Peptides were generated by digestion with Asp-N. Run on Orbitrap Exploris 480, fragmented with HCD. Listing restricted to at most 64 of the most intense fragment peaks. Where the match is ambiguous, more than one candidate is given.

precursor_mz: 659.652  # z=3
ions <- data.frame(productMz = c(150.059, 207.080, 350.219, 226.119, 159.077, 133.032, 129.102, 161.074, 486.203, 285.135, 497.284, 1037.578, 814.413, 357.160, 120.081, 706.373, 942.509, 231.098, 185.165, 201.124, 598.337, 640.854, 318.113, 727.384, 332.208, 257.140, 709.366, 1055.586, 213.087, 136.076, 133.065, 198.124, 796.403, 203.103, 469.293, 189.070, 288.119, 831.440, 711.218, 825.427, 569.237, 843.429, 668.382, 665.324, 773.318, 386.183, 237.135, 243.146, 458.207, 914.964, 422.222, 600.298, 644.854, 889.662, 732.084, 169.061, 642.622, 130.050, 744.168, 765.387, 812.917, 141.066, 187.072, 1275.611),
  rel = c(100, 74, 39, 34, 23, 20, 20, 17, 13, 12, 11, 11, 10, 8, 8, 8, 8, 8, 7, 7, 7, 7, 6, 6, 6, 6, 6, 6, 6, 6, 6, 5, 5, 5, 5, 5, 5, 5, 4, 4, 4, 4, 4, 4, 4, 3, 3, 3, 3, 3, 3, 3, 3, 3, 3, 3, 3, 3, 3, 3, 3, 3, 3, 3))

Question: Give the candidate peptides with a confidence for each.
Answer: LVHFTESKLPQMETEGM
Match probability: 99%

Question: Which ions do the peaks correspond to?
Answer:
120.081  imm. F
150.059  y1
159.077  int EG-CO
169.061  int EG-H2O
185.165  a2
187.072  int EG
189.070  y2-H2O
198.124  int PQ-CO
203.103  int TE-CO
207.080  y2
213.087  int TE-H2O
226.119  int PQ
231.098  int TE
237.135  int VH
257.140  int HF-CO
285.135  int HF
288.119  int TEG
318.113  y3-H2O
332.208  b3-H2O
350.219  b3
357.160  int PQM
386.183  int HFT
469.293  a4
486.203  int PQME
497.284  b4
598.337  b5
640.854  b11 2+
706.373  b12 2+
709.366  b6-H2O
727.384  b6
796.403  b7-H2O
812.917  b14-NH3 2+
814.413  b7
942.509  b8
1037.578  b9-H2O
1055.586  b9

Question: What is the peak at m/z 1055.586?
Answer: At m/z 1055.586 the ion is b9, which denotes the first 9 residues (LVHFTESKL), charge 1+.

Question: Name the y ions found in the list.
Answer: y1 and y2.

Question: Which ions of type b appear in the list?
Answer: b3, b4, b5, b6, b7, b8, b9, b11 and b12.